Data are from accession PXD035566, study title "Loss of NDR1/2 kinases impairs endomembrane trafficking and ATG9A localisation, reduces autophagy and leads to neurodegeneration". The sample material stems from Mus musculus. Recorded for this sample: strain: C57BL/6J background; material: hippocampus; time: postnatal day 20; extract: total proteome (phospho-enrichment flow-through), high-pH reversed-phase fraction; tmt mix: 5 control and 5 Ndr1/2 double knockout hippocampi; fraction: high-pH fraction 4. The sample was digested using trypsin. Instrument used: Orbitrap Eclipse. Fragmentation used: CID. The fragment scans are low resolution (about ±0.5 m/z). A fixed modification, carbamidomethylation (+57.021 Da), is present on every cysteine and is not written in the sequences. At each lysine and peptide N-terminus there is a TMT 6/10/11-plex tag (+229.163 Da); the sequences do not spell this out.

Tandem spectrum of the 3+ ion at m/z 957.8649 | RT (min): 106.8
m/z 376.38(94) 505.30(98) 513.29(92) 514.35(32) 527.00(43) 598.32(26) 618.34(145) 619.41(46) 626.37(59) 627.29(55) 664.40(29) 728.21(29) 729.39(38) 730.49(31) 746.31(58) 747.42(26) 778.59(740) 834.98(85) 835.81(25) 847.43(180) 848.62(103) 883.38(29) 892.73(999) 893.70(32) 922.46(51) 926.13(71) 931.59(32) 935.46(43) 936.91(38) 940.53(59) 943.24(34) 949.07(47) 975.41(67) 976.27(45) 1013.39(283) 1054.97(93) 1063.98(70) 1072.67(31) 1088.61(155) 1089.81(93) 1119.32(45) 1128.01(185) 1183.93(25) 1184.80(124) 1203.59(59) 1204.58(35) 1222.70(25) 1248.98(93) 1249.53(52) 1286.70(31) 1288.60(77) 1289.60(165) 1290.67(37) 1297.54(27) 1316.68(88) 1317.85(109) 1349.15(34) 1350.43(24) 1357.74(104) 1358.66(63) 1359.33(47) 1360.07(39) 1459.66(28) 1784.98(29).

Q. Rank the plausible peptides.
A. AQALRGPETSSLDLDIQTQLEK - confident, 99%

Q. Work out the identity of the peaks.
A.
* 376.38 = y1 or b5-H2O++
* 505.30 = y2
* 618.34 = y3
* 619.41 = y3 isotope
* 664.40 = b11++
* 729.39 = y4-NH3
* 746.31 = y4
* 747.42 = y4 isotope
* 778.59 = b13++
* 834.98 = b14++
* 847.43 = y5
* 848.62 = y5 isotope
* 883.38 = b15-H2O++
* 892.73 = b15++
* 949.07 = b16++
* 1013.39 = b17++
* 1054.97 = b18-NH3++ or b18-H2O++
* 1088.61 = y7
* 1089.81 = y7 isotope
* 1128.01 = b19++
* 1203.59 = y8
* 1204.58 = y8 isotope
* 1248.98 = b21++
* 1316.68 = y9

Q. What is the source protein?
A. PEX5-related protein (Pex5l, Q8C437), residues 96 to 117.

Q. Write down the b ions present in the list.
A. b11, b13, b14, b15, b16, b17, b19 and b21.

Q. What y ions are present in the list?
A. y2, y3, y4, y5, y7, y8 and y9.

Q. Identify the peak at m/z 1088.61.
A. Assignment for m/z 1088.61: y7, i.e. the last 7 residues (IQTQLEK), charge 1+.